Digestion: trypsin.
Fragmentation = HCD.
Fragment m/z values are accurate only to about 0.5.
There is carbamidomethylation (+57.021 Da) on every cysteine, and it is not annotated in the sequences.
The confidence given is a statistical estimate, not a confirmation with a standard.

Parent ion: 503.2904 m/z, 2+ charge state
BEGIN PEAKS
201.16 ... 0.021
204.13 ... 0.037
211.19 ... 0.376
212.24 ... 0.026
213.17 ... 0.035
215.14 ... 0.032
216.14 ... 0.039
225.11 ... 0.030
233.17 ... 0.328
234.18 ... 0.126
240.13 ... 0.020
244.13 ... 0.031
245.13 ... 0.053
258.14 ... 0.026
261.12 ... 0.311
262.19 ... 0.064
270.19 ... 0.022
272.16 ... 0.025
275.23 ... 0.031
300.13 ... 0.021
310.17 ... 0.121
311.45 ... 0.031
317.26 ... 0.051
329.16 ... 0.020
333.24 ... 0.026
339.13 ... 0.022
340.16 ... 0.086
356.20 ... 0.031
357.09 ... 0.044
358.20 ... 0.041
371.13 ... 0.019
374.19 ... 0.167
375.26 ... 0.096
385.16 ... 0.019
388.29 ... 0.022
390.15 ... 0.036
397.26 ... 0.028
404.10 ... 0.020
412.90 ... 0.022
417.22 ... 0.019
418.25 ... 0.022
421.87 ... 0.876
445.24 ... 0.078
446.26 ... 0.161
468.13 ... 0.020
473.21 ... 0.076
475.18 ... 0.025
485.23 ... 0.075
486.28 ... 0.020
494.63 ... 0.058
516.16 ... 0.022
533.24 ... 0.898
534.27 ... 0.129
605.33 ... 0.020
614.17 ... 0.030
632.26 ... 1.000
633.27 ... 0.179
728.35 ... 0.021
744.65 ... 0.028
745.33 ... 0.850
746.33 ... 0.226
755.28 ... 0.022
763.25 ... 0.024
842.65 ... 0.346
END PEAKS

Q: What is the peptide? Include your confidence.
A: YPLVSALSR
Probability correct: 0.99

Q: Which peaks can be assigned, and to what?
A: 262.19 y2 | 375.26 y3 | 446.26 y4 | 533.24 y5 | 632.26 y6 | 745.33 y7 | 842.65 y8 | 421.87 y8²⁺ | 261.12 b2 | 374.19 b3 | 473.21 b4 | 245.13 y2-NH3 | 356.20 b3-H2O | 233.17 a2 | 445.24 a4 | 534.27 y5 13C | 633.27 y6 13C | 746.33 y7 13C

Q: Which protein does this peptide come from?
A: Argininosuccinate synthase (argG, O34347), residues 87 to 95.

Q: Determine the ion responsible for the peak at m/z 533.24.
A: m/z: 533.24 | Ion: y5 | Description: the last 5 residues (SALSR), charge 1+

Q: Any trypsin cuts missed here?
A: No missed cleavages.

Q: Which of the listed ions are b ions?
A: b2, b3 and b4.